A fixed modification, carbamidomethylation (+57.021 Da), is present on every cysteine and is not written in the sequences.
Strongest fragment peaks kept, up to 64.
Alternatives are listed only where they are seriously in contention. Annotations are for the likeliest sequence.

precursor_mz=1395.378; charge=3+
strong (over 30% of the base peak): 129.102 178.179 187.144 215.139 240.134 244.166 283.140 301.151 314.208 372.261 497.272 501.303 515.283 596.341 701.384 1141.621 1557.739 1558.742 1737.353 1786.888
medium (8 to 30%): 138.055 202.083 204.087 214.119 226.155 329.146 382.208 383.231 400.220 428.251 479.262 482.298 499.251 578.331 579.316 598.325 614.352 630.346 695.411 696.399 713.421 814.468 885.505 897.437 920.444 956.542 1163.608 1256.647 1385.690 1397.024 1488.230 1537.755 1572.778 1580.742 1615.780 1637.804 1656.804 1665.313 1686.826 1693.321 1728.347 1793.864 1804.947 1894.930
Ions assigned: 244.166 = y(2) +PK, 372.261 = y(3) +K, 501.303 = y(4) +E, 630.346 = y(5) +E, 701.384 = y(6) +A, 814.468 = y(7) +I, 885.505 = y(8) +A, 956.542 = y(9) +A, 1141.621 = y(11) +GQ, 215.139 = b(2) +TL, 314.208 = b(3) +V, 428.251 = b(4) +N, 515.283 = b(5) +S, 614.352 = b(6) +V, 713.421 = b(7) +V, 129.102 = y(1)-H2O, 226.155 = y(2)-H2O, 1637.804 = y(16)-H2O, 497.272 = b(5)-H2O, 596.341 = b(6)-H2O, 695.411 = b(7)-H2O, 696.399 = b(7)-NH3, 1256.647 = b(24)-NH3²⁺, 187.144 = a(2), 202.083 = NS internal, 214.119 = VN internal, 283.140 = VNS-H2O internal, 301.151 = VNS internal, 400.220 = VNSV internal
Best hit: TLVNSVVAQEAVTQIVEVGTMVTHVGDENGQAAIAEEKPK, carrying a sodium ion in place of a proton (+21.982 Da) at an undetermined site
Confidence: 40%
Alternatives: something unlisted (confidence 60%)

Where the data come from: The peptides come from proteins digested with trypsin. Precursors were fragmented using HCD; instrument: Orbitrap Fusion Lumos.